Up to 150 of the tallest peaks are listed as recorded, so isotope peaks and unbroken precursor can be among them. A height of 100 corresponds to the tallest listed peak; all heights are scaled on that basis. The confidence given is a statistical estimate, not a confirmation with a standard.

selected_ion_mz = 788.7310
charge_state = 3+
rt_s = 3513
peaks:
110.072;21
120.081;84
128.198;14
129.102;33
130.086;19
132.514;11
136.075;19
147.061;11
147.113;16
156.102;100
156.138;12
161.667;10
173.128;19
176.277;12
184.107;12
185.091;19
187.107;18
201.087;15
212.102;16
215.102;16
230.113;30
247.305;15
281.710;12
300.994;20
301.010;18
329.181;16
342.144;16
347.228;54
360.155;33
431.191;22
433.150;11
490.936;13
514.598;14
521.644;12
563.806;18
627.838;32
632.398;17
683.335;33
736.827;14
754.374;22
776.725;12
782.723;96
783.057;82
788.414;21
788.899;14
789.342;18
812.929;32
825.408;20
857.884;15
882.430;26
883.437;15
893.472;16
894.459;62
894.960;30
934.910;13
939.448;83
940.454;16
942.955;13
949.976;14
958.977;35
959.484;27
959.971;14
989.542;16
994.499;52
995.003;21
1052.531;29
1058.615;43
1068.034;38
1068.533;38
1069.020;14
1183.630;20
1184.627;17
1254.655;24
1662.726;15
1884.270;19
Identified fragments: 147.113 (y1 +K), 347.228 (y2 +K[Lactyl]), 632.398 (y5 +TAI), 989.542 (y8 +DIE), 563.806 (y9^2 +H), 1183.630 (y10 +G), 1254.655 (y11 +A), 627.838 (y11^2), 812.929 (y14^2 +EQL), 894.459 (y15^2 +Y), 958.977 (y16^2 +E), 994.499 (y17^2 +A), 1068.034 (y18^2 +F), 230.113 (b2 +QT), 129.102 (y1-H2O), 130.086 (y1-NH3), 949.976 (y16-H2O^2), 212.102 (b2-H2O), 360.155 (b3-NH3), 431.191 (b4-NH3), 736.827 (b13-H2O^2), 857.884 (b15-H2O^2), 782.723 (prec-H2O^3), 201.087 (int. AE), 110.072 (immonium H), 120.081 (immonium F), 136.075 (immonium Y), 783.057 (prec-H2O^3 13C), 894.960 (y15^2 13C), 959.484 (y16^2 13C), 995.003 (y17^2 13C), 1068.533 (y18^2 13C), 1184.627 (y10 13C)
Suggested sequence: QTFAEYEQLAGHDIETAIK[Lactyl]K (0.90)
Elemental formula: C105H162N26O36
Monoisotopic mass: 2363.1645 Da
Precursor mass error: +2.8 ppm
Intensity explained: 55%
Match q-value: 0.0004
Neutral mass: 2363.171 Da
Order not shown by the fragments: Q1-T2, E7-L9, D13-E15, T16-I18

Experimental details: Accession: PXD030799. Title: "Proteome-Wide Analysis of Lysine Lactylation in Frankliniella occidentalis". The origin of the sample is Frankliniella sp. BIOUG14947-G11. Experimental condition: material: whole insect; extract: anti-lactyllysine immunoaffinity enrichment. Proteolysis: trypsin. Fragmentation: HCD; instrument: Q Exactive HF.